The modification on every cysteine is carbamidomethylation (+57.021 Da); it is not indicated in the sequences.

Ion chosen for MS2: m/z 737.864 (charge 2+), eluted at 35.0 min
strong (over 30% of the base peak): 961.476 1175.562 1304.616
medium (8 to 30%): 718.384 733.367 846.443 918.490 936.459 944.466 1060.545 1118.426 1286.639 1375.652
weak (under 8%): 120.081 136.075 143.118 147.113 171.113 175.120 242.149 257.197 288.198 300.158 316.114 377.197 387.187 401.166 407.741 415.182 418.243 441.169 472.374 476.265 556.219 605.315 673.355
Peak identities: a2 = 143.118, b2 = 171.113, y1 = 175.120, int LQ = 242.149, b3 = 300.158, int AED = 316.114, y3 = 377.197, a4 = 387.187, b4 = 415.182, y4 = 476.265, y6 = 733.367, y7 = 846.443, y8 = 961.476, y9 = 1060.545, y10 = 1175.562, y11 = 1304.616, y12 = 1375.652
Likeliest peptide: VAEDVDLQEVAMR - 0.99
Calculated monoisotopic mass: 1473.7133 Da | Bond coverage: 10 of 12 | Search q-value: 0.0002 | Taxon: Chlamydomonas reinhardtii | Neutral mass: 1473.713 Da | Stretches of unproven order: Q8-E9, A11-M12

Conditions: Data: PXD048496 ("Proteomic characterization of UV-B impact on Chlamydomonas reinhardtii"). Sample: Chlamydomonas reinhardtii. Protease used: trypsin. Spectra from Q Exactive HF.